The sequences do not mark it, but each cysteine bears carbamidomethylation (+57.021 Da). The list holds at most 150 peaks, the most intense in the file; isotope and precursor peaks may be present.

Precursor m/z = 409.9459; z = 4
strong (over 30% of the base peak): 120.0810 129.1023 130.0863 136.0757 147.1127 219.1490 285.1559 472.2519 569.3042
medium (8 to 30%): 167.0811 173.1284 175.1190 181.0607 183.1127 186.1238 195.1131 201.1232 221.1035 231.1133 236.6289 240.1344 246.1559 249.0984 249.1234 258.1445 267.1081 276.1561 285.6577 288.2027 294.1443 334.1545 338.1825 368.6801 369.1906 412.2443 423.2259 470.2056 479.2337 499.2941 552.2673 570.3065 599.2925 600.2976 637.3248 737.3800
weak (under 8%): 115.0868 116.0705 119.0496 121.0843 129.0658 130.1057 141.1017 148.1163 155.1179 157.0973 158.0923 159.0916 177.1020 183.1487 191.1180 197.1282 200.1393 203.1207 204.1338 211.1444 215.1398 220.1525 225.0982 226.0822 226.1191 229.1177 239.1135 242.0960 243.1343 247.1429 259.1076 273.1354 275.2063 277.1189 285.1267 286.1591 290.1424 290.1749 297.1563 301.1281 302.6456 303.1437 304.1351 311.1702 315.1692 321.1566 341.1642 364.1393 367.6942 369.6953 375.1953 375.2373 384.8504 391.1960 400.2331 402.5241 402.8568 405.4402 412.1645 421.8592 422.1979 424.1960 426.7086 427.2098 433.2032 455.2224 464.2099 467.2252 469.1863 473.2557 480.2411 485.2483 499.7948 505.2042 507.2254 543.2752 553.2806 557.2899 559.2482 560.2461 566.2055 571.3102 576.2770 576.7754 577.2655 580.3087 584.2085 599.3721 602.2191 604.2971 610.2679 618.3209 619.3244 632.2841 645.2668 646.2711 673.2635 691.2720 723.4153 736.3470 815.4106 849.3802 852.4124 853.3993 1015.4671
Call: QNLEHYN(+0.98)GKEFEK
ID confidence: almost certain
PTMs: deamidation on N7
Precursor error: +1.0 ppm
Cleavages seen: 8 of 12
Residues whose order the peaks leave open: Q1-E4, G8-K9
Peak identities: 120.0810 = Imm-F | 121.0843 = Imm-F M+1 | 129.1023 = y1-H2O | 130.0863 = y1-NH3 | 130.1057 = y1-H2O M+1 | 136.0757 = Imm-Y | 147.1127 = y1 | 148.1163 = y1 M+1 | 225.0982 = b2-H2O | 226.0822 = b2-NH3 | 258.1445 = y2-H2O | 276.1561 = y2 | 297.1563 = GKE-H2O internal | 302.6456 = b5-H2O++ | 315.1692 = GKE internal | 338.1825 = b3-H2O | 369.1906 = y6++ | 369.6953 = y6++ M+1 | 384.8504 = y9+++ | 405.4402 = precursor-H2O++++ | 423.2259 = y3 | 426.7086 = y7++ | 427.2098 = y7++ M+1 | 467.2252 = b4-H2O | 470.2056 = b8-H2O++ | 552.2673 = y4 | 632.2841 = y10-H2O++ | 737.3800 = y6 | 852.4124 = y7 | 1015.4671 = y8

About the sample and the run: Sample origin: Mus musculus. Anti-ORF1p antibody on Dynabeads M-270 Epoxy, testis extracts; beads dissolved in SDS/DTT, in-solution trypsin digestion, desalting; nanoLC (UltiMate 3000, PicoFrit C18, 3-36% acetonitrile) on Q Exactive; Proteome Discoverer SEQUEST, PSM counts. Sample details: strain: C57BL/6; material: testis extract; genotype: Mael knockout; time: 3 months of age; treatment: anti-ORF1p immunoprecipitation; rnase treatment: RNase A, T1 and I. Cleavage enzyme: trypsin. Tandem mass spectra were obtained on Q Exactive by means of HCD fragmentation.